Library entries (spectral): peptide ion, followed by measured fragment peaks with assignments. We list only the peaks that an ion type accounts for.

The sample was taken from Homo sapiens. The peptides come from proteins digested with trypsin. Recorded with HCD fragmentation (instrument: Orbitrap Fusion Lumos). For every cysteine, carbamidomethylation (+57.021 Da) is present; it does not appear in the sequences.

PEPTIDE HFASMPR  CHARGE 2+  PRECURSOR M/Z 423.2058
110.07 760 imm. H
112.09 15 imm. R-NH3
120.08 78 imm. F
157.11 10 y1-H2O
158.09 64 y1-NH3
175.12 180 y1
191.12 14 internal FA-CO
219.11 22 internal FA
255.14 18 y2-NH3
257.14 336 a2
272.17 178 y2
285.13 231 b2
327.14 28 b6-H2O²⁺
338.16 53 b3-H2O
356.17 17 b3
414.20 29 precursor-H2O²⁺
473.21 15 y4-NH3
490.24 64 y4
544.25 20 y5-NH3
561.28 604 y5
691.32 49 y6-NH3
708.35 999 y6
Reliability: 0.98